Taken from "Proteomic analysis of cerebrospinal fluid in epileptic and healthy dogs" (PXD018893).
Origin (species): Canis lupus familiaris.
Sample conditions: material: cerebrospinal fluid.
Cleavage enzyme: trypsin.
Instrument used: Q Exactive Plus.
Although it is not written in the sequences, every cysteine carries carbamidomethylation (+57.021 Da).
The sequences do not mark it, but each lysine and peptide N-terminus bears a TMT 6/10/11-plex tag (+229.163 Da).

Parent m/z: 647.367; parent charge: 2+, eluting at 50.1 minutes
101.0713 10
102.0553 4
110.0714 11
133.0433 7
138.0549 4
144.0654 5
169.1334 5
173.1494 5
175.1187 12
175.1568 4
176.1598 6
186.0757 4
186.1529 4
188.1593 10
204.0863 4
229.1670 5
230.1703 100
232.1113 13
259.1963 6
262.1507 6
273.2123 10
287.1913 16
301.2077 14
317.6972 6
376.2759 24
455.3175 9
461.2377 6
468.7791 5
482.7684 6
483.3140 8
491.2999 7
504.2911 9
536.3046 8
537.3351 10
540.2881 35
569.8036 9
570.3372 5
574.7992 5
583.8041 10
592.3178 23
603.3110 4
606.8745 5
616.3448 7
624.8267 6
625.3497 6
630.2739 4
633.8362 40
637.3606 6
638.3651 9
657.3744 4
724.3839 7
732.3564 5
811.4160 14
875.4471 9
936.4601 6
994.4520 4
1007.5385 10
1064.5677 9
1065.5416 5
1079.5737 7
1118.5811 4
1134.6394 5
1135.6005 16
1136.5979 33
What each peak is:
m/z 133.0433: C(cam) immonium
m/z 230.1703: intact tag
m/z 259.1963: a(1)
m/z 287.1913: b(1)
m/z 376.2759: y(1)
m/z 455.3175: a(3)
m/z 483.3140: b(3)
m/z 536.3046: y(2)
m/z 570.3372: b(4)
m/z 637.3606: y(3)
m/z 638.3651: precursor-H2O++
m/z 657.3744: b(5)
m/z 724.3839: y(4)
m/z 811.4160: y(5)
m/z 1007.5385: y(7)
Likeliest peptide: GPVSSTCK
Certainty: 99%
PTMs: only the fixed ones
Elemental formula: C49[13C]8H98N12[15N]2O17S
Calculated mass: 1292.7164 Da
Intensity explained: 35%
Protein: Testican-3 (SPOCK3, A0A8C0NN11)
Position in protein: 688-695
Organism: Canis lupus
Precursor neutral mass: 1292.719 Da
Order taken from the database: P2-V3